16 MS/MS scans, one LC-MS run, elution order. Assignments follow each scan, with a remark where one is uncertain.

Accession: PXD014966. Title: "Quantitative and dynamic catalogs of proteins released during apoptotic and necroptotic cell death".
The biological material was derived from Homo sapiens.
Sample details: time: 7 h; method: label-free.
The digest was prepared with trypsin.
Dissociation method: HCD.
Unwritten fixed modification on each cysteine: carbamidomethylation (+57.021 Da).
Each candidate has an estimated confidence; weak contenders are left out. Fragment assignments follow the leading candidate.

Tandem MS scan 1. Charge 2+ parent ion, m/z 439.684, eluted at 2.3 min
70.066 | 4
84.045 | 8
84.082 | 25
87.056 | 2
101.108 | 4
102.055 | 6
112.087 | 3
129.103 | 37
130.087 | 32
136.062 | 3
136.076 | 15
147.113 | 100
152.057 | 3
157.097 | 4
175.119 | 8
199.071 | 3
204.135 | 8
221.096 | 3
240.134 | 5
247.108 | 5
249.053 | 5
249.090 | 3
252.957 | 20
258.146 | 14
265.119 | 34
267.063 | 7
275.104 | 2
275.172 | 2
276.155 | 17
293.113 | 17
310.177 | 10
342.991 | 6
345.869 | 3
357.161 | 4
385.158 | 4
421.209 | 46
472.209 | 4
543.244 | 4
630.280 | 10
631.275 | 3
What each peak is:
  175.119 y1 +R
  472.209 y3 +CH
  543.244 y4 +A
  630.280 y5 +S
  249.090 b2 +M(+15.99)T
  357.161 y6-H2O²⁺
  221.096 a2
  112.087 Imm-R-NH3
Top hit: M(+15.99)TSACHR
Reliability: highly likely
Mods: oxidation on M1; Chemical formula: C32H55N13O12S2; Bonds covered: 4 of 6

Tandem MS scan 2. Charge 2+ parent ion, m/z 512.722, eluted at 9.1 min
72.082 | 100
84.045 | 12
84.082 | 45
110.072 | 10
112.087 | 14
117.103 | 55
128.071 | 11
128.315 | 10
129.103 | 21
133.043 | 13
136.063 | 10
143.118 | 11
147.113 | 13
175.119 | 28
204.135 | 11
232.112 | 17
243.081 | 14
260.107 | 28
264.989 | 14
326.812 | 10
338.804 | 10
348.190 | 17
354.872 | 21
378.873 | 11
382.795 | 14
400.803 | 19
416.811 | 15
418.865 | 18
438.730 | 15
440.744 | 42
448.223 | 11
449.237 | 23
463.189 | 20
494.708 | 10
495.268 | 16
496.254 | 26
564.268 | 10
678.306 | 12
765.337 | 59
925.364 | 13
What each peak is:
  147.113 y1 +K
  204.135 y2 +G
  348.190 y4 +GS
  449.237 y5 +T
  564.268 y6 +D
  678.306 y7 +N
  765.337 y8 +S
  925.364 y9 +C
  463.189 y9²⁺
  260.107 b2 +VC
  129.103 y1-H2O
  232.112 a2
  72.082 Imm-V
  84.082 Imm-K-NH3
  133.043 Imm-C(cam)
Top hit: VCSNDTGSGK
Reliability: almost certain
Mods: only the fixed ones; Chemical formula: C38H65N13O18S; Bonds covered: 8 of 9

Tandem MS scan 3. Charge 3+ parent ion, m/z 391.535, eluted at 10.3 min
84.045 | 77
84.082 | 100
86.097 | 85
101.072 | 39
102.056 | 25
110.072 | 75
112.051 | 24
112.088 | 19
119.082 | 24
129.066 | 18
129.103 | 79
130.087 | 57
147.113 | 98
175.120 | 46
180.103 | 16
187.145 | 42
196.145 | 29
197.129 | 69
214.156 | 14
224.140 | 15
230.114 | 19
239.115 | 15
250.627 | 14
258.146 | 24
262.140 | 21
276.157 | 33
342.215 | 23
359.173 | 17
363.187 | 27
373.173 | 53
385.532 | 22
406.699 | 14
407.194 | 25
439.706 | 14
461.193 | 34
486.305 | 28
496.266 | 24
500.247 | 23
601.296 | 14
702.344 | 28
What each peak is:
  147.113 y1 +K
  262.140 y2 +D
  363.187 y3 +T
  500.247 y4 +H
  250.627 y4²⁺
  601.296 y5 +T
  702.344 y6 +T
  129.103 y1-H2O
  130.087 y1-NH3
  406.699 y7-H2O²⁺
  407.194 y7-NH3²⁺
  224.140 b2-H2O
  101.072 a1
  214.156 a2
  385.532 precursor-H2O³⁺
  230.114 internal TQ
  239.115 internal TH
  84.045 Imm-Q-NH3
  84.082 Imm-K-NH3
  86.097 Imm-L/I
  110.072 Imm-H
Top hit: QLTQTTHTDK
Reliability: almost certain
Mods: none; Chemical formula: C48H81N15O19; Bonds covered: 6 of 9

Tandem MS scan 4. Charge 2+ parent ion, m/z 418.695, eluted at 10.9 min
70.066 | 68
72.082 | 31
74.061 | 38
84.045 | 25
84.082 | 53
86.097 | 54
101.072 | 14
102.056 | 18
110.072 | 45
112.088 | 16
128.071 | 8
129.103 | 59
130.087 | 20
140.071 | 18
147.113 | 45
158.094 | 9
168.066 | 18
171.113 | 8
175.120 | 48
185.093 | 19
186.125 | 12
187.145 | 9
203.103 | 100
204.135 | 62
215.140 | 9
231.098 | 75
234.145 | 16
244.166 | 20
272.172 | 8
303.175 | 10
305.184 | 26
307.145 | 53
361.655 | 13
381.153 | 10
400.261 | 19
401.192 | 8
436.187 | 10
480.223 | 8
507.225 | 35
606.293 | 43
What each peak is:
  147.113 y1 +K
  307.145 y2 +C
  436.187 y3 +E
  507.225 y4 +A
  606.293 y5 +V
  231.098 b2 +TE
  129.103 y1-H2O
  130.087 y1-NH3
  74.061 a1
  203.103 a2
  72.082 Imm-V
  84.045 Imm-E-H2O
  84.082 Imm-K-NH3
  102.056 Imm-E
Top hit: TEVAECK
Reliability: almost certain
Mods: only the fixed ones; Chemical formula: C33H57N9O14S; Bonds covered: 5 of 6

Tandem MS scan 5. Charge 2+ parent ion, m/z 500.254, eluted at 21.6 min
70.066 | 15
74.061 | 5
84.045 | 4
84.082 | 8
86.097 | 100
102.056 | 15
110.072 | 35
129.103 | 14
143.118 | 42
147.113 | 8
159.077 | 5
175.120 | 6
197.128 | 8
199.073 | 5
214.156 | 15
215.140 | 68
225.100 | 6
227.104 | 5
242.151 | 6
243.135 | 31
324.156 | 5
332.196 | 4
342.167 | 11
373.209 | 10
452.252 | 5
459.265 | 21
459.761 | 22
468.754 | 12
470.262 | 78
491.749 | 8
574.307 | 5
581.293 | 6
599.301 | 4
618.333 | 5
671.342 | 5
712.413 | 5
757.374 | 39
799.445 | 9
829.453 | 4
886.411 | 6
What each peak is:
  147.113 y1 +K
  373.209 y3 +PE
  470.262 y4 +P
  599.301 y5 +E
  757.374 y7 +SA
  886.411 y8 +E
  243.135 b2 +LE
  129.103 y1-H2O
  452.252 y4-H2O
  581.293 y5-H2O
  215.140 a2
  159.077 internal SA
  227.104 internal EP
  324.156 internal EPP
  70.066 Imm-P
  84.045 Imm-E-H2O
  84.082 Imm-K-NH3
  86.097 Imm-L/I
  102.056 Imm-E
Top hit: LESAEPPEK
Reliability: almost certain
Mods: none; Chemical formula: C43H70N10O17; Bonds covered: 6 of 8

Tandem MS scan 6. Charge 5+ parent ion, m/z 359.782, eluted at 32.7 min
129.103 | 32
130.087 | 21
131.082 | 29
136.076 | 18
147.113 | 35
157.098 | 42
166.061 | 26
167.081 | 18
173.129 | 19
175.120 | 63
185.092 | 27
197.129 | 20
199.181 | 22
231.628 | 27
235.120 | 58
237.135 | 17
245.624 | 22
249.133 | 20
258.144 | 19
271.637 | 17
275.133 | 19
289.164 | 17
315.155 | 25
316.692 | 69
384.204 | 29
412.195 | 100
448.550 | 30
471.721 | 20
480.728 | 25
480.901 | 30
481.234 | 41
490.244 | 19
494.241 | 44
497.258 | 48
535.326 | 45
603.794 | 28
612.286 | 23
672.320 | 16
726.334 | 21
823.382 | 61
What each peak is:
  175.120 y1 +R
  289.164 y2 +N
  497.258 y4 +HA
  249.133 y4²⁺
  612.286 y5 +D
  726.334 y6 +N
  823.382 y7 +P
  412.195 y7²⁺
  275.133 y7³⁺
  480.728 y8²⁺ +H
  603.794 y10²⁺ +FV
  672.320 y11²⁺ +H
  448.550 y11³⁺
  480.901 y12³⁺ +P
  197.129 b2 +VP
  471.721 y8-H2O²⁺
  157.098 internal PS-CO
  167.081 internal PS-H2O
  185.092 internal PS
  235.120 internal PH
  237.135 internal VH
  384.204 internal HFV
  490.244 internal PSAPH
  481.234 y12³⁺ isotope
Top hit: VPSAPHFVHPNDHANR
Reliability: almost certain
Mods: none; Chemical formula: C79H115N27O22; Bonds covered: 11 of 15

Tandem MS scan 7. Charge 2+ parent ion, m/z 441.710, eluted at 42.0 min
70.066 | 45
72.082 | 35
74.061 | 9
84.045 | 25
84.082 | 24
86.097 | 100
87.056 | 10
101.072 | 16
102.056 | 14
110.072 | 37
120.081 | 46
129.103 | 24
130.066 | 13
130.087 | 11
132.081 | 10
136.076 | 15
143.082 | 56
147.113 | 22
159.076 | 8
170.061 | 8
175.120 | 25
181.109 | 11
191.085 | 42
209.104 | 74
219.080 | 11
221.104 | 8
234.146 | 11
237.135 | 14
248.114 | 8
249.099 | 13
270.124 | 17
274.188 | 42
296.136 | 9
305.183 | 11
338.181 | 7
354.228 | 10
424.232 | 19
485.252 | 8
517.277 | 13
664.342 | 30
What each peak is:
  175.120 y1 +R
  274.188 y2 +V
  517.277 y4 +QD
  664.342 y5 +F
  219.080 b2 +SM
  191.085 a2
  72.082 Imm-V
  84.045 Imm-Q-NH3
  101.072 Imm-Q
  120.081 Imm-F
Top hit: SMFQDVR
Reliability: highly likely
Mods: none; Chemical formula: C37H59N11O12S; Bonds covered: 4 of 6

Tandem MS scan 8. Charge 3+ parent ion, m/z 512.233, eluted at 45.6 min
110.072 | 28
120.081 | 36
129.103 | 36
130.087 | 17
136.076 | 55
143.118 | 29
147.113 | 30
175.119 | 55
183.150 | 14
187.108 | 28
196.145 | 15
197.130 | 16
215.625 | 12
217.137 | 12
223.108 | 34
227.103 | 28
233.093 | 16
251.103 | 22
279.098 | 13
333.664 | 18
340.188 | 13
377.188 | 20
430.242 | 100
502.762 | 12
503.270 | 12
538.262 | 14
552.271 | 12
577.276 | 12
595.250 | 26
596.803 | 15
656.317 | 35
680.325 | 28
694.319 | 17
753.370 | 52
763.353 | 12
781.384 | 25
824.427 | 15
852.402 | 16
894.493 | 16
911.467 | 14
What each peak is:
  175.119 y1 +R
  430.242 y4 +PSA
  215.625 y4²⁺
  577.276 y5 +M(+15.99)
  279.098 b2 +YD
  251.103 a2
  340.188 internal PLE
  552.271 internal PPLED
  136.076 Imm-Y
Top hit: YDPPLEDGAM(+15.99)PSAR
Reliability: highly likely
Mods: oxidation on M10; Chemical formula: C65H99N17O24S; Bonds covered: 4 of 13

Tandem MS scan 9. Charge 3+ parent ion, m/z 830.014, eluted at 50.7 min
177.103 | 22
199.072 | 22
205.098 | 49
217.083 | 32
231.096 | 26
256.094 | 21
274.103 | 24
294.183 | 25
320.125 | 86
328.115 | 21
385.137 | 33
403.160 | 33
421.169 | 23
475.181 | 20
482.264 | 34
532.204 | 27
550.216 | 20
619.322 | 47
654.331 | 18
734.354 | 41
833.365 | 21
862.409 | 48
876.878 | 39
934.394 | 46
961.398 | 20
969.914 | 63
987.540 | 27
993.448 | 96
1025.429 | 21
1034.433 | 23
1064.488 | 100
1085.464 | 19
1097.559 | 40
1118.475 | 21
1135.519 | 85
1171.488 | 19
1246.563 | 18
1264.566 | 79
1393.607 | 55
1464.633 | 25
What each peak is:
  294.183 y2 +FK
  482.264 y4 +ST
  619.322 y5 +H
  734.354 y6 +D
  862.409 y7 +Q
  993.448 y8 +M
  1064.488 y9 +A
  1135.519 y10 +A
  1264.566 y11 +E
  1393.607 y12 +E
  1464.633 y13 +A
  833.365 y15²⁺ +SN
  876.878 y16²⁺ +S
  934.394 y17²⁺ +D
  969.914 y18²⁺ +A
  1034.433 y19²⁺ +E
  205.098 b2 +FG
  320.125 b3 +D
  421.169 b4 +T
  550.216 b5 +E
  1246.563 y11-H2O
  961.398 y18-NH3²⁺
  1025.429 y19-H2O²⁺
  403.160 b4-H2O
  532.204 b5-H2O
  177.103 a2
  199.072 internal DT-H2O
  217.083 internal DT
  231.096 internal TE
  256.094 internal GDT-H2O
  274.103 internal GDT
Top hit: FGDTEADSSNAEEAAMQDHSTFK
Reliability: almost certain
Mods: none; Chemical formula: C102H150N28O43S; Bonds covered: 18 of 22

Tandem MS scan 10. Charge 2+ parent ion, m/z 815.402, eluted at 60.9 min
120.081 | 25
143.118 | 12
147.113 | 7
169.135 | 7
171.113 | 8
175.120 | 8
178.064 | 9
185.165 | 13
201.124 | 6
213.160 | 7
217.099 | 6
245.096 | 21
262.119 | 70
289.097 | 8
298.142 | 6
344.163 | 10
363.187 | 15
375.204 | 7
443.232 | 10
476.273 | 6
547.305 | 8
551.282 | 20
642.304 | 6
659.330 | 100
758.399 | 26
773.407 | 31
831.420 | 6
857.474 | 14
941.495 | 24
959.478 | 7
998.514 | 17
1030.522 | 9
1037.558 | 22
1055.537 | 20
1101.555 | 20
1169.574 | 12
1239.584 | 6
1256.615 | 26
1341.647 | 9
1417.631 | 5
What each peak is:
  175.120 y1 +R
  831.420 y7
  959.478 y8 +Q
  1030.522 y9 +A
  1417.631 y12 +EEE
  213.160 b2 +IV
  185.165 a2
Top hit: IVEEEAQEDLEGLR
Reliability: highly likely
Mods: none; Chemical formula: C68H112N18O28; Bonds covered: 5 of 13

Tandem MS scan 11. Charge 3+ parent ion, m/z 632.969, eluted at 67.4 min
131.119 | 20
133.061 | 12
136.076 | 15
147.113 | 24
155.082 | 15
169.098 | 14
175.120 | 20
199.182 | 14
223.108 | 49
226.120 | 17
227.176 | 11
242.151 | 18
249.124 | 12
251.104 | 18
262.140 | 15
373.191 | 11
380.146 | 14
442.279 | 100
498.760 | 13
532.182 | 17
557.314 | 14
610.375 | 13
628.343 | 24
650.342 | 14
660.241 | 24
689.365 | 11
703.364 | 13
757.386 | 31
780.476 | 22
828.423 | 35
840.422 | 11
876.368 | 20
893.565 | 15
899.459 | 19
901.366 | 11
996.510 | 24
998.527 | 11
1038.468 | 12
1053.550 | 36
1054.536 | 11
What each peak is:
  175.120 y1 +R
  442.279 y4 +PLG
  628.343 y6 +AD
  757.386 y7 +E
  828.423 y8 +A
  899.459 y9 +A
  996.510 y10 +P
  498.760 y10²⁺
  532.182 b6
  660.241 b7 +Q
  155.082 internal GP
  169.098 internal PA
  226.120 internal AGP
  242.151 internal QL
Top hit: DCGGAAQLAGPAAEADPLGR
Reliability: almost certain
Mods: only the fixed ones; Chemical formula: C77H125N25O29S; Bonds covered: 9 of 19

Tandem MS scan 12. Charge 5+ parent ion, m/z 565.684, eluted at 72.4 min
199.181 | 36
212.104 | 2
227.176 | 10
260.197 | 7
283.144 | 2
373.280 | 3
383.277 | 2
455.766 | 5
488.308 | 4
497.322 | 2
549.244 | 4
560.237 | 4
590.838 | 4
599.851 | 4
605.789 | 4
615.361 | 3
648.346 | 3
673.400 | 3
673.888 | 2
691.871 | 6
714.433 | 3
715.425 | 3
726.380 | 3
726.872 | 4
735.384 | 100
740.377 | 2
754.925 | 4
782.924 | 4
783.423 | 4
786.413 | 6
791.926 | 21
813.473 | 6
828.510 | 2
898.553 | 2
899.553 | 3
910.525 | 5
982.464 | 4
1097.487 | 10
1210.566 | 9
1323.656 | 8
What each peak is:
  260.197 y2 +IK
  383.277 b3 +RIL
  497.322 b4 +N
  982.464 y8-NH3
Top hit: RILNEDGSPNLDFKPEDQPHFDIK
Reliability: about even
Likely interfering peptide: LLSSDRNPPIDDLIK, charge 3, m/z 565.98; its peaks: b2 227.176, y3 373.280, y4 488.308, b7 786.413, y7 813.473, y8 910.525, b12 1323.656

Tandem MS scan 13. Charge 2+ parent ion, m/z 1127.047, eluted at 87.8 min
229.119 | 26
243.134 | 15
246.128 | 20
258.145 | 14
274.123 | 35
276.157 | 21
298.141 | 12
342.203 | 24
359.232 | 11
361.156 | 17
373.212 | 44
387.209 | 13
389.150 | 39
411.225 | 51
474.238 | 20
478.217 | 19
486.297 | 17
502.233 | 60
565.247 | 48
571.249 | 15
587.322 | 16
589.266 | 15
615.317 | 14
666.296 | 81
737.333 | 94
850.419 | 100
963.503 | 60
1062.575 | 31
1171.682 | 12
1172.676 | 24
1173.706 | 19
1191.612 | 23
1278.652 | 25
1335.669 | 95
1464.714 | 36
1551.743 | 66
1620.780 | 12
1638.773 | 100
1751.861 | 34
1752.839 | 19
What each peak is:
  276.157 y2 +EK
  478.217 y4 +SD
  565.247 y5 +S
  666.296 y6 +T
  737.333 y7 +A
  850.419 y8 +L
  963.503 y9 +I
  1062.575 y10 +V
  1191.612 y11 +E
  1278.652 y12 +S
  1335.669 y13 +G
  1464.714 y14 +E
  1551.743 y15 +S
  1638.773 y16 +S
  1751.861 y17 +L
  229.119 b2 +ID
  342.203 b3 +L
  502.233 b4 +C
  615.317 b5 +L
  258.145 y2-H2O
  1620.780 y16-H2O
  474.238 a4
  587.322 a5
  246.128 internal LC-CO
  274.123 internal LC
  361.156 internal CLS
  373.212 internal LATS
  387.209 internal LCL
  389.150 internal DLC
Top hit: IDLCLSSEGSEVILATSSDEK
Reliability: almost certain
Mods: only the fixed ones; Chemical formula: C93H157N23O39S; Bonds covered: 17 of 20

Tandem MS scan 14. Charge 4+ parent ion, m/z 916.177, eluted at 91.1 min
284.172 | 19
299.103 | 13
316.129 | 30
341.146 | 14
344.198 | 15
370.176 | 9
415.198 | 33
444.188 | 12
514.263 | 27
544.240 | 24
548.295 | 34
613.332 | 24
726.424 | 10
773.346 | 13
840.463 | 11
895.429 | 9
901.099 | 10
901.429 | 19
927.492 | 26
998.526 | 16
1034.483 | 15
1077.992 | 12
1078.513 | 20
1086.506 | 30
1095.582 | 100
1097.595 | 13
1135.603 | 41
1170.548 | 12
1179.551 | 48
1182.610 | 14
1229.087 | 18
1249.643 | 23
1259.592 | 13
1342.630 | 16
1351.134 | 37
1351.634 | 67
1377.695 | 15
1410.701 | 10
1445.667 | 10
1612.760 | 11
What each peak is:
  284.172 y2 +HK
  514.263 y4 +TE
  613.332 y5 +V
  726.424 y6 +I
  840.463 y7 +N
  927.492 y8 +S
  998.526 y9 +A
  1095.582 y10 +P
  548.295 y10²⁺
  1182.610 y11 +S
  1410.701 y13 +NN
  1612.760 y15 +SD
  1086.506 y20²⁺
  1179.551 y21²⁺ +W
  1229.087 y22²⁺ +V
  1351.134 y24²⁺ +PF
  901.099 y24³⁺
  415.198 b3 +DLW
  544.240 b4 +E
  773.346 b6 +QT
  1077.992 y20-NH3²⁺
  1170.548 y21-H2O²⁺
  1342.630 y24-NH3²⁺
  316.129 internal WE
  344.198 internal PFV
  370.176 internal NSPA
  444.188 internal WEQ
  901.429 y24³⁺ isotope
  1351.634 y24²⁺ isotope
Top hit: DLWEQTSTPFVWGTTHYSDNNSPASNIVTEHK
Reliability: almost certain
Mods: none; Chemical formula: C162H233N43O55; Bonds covered: 18 of 31

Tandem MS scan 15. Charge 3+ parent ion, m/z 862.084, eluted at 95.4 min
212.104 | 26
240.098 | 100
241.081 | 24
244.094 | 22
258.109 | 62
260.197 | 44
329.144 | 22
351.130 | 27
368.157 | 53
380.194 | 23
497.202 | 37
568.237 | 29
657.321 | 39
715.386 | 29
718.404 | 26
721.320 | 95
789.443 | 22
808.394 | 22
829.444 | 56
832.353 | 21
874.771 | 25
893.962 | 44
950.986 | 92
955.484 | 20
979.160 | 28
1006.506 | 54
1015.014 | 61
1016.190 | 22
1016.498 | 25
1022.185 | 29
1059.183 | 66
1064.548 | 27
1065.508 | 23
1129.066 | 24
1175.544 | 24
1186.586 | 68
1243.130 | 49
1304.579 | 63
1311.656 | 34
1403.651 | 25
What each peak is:
  721.320 y7
  258.109 b2 +QE
  657.321 y7-CH4SO
  832.353 y8-NH3
  240.098 b2-H2O
  241.081 b2-NH3
Top hit: QEGLM(+15.99)IASSLLNEGYLQPAGDM(+15.99)SK
Reliability: about even

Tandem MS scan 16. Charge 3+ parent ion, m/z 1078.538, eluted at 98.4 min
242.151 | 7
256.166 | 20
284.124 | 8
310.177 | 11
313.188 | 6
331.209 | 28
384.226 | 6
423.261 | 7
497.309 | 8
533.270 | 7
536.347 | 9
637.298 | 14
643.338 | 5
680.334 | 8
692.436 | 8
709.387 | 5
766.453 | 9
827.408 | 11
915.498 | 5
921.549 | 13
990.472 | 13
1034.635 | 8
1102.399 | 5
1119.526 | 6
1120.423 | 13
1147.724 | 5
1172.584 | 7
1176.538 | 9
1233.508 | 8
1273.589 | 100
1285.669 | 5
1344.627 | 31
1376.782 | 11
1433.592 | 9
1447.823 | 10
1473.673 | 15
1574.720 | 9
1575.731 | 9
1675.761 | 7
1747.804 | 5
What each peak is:
  331.209 y3 +GVR
  533.270 y5 +SD
  680.334 y6 +F
  827.408 y7 +F
  990.472 y8 +Y
  1119.526 y9 +E
  1176.538 y10 +G
  1273.589 y11 +P
  637.298 y11²⁺
  1344.627 y12 +A
  1473.673 y13 +E
  1574.720 y14 +T
  1675.761 y15 +T
  256.166 b3 +ALA
  497.309 b6 +LGA
  915.498 b10
  766.453 b9-H2O
  1172.584 b13-H2O
  1285.669 b14-H2O
  242.151 internal ALG
  284.124 internal PGE
  313.188 internal ALGA
  1575.731 y14 isotope
Top hit: ALALGASTVMMGSLLAATTEAPGEYFFSDGVR
Reliability: highly likely
Mods: none; Chemical formula: C143H225N35O46S2; Bonds covered: 15 of 31